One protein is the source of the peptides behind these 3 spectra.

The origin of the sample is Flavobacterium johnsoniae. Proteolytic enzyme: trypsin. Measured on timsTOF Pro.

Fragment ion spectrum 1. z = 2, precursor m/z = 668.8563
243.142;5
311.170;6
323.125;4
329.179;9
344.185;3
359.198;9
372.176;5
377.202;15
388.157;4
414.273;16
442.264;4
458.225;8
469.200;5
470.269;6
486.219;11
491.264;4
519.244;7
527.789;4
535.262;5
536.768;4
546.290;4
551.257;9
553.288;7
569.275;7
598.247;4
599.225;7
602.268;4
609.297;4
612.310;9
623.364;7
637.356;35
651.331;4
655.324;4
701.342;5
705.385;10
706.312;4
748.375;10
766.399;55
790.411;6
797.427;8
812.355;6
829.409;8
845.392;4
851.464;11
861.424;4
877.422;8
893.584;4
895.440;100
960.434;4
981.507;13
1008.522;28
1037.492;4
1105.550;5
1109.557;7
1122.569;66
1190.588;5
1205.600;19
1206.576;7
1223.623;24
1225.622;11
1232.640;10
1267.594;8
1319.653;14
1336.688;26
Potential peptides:
1) ITNLEEFLETK (0.99)
Annotated peaks:
- y3, 377.202
- y5, 637.356
- y6, 766.399
- y7, 895.440
- y8, 1008.522
- y9, 1122.569
- y10, 1223.623
- y10++, 612.310
- b3, 329.179
- b4, 442.264
- b10, 1190.588
- y3-H2O, 359.198
- y6-H2O, 748.375
- y7-H2O, 877.422
- y9-NH3, 1105.550
- y10-H2O, 1205.600
- y10-NH3, 1206.576
- b3-H2O, 311.170
- b5-H2O, 553.288
- b7-H2O, 829.409
- a4, 414.273
- precursor, 1336.688
- int LEE, 372.176
- int TNLE, 458.225
- int NLEE, 486.219
- int LEEF, 519.244

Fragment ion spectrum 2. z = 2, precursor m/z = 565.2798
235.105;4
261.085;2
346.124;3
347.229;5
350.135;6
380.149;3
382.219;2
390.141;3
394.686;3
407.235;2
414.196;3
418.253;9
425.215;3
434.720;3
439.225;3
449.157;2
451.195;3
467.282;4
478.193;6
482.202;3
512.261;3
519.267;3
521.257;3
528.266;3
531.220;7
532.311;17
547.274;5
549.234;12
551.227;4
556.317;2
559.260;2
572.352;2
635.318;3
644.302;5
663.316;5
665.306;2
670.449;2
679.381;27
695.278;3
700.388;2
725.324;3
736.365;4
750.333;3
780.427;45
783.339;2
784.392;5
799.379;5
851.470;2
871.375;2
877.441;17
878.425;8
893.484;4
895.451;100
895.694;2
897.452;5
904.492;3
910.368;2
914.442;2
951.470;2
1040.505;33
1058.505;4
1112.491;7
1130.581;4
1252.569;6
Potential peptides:
1) AYDTFNALSK (0.99)
Annotated peaks:
- y3, 347.229
- y5, 532.311
- y6, 679.381
- y7, 780.427
- y8, 895.451
- y9, 1058.505
- b2, 235.105
- b3, 350.135
- b7, 783.339
- y8-H2O, 877.441
- y8-NH3, 878.425
- y8-H2O++, 439.225
- y9-H2O, 1040.505
- y9-NH3++, 521.257
- b6-NH3, 695.278
- int DTFN, 478.193

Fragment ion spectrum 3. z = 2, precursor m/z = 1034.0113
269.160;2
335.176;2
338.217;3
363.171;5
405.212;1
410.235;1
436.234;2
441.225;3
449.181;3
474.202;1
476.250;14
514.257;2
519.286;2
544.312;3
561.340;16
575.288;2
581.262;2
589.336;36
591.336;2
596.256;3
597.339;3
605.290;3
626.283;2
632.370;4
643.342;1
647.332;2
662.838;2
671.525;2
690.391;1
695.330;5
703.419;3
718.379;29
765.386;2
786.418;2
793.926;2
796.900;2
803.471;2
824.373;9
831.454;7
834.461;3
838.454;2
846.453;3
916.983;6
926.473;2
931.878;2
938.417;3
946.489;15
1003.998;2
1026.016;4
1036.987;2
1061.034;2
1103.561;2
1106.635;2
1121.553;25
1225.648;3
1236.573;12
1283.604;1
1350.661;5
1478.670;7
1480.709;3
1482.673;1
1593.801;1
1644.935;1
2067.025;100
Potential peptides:
1) YAQLIEIDPSIEVFC[+57.0215]NR (0.99)
Annotated peaks:
- y4, 596.256
- y5, 695.330
- y6, 824.373
- y9, 1121.553
- y10, 1236.573
- b3, 363.171
- b4, 476.250
- b5, 589.336
- b6, 718.379
- b7, 831.454
- b8, 946.489
- b11-H2O, 1225.648
- a3, 335.176
- a5, 561.340
- a7, 803.471
- precursor, 2067.025

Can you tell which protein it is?
2-succinyl-5-enolpyruvyl-6-hydroxy-3-cyclohexene-1-carboxylate synthase (menD, A5FG67).

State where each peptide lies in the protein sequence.
ITNLEEFLETK (183-193), AYDTFNALSK (309-318), YAQLIEIDPSIEVFCNR (395-411).

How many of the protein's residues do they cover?
Of 554 residues, they cover 38 (7%).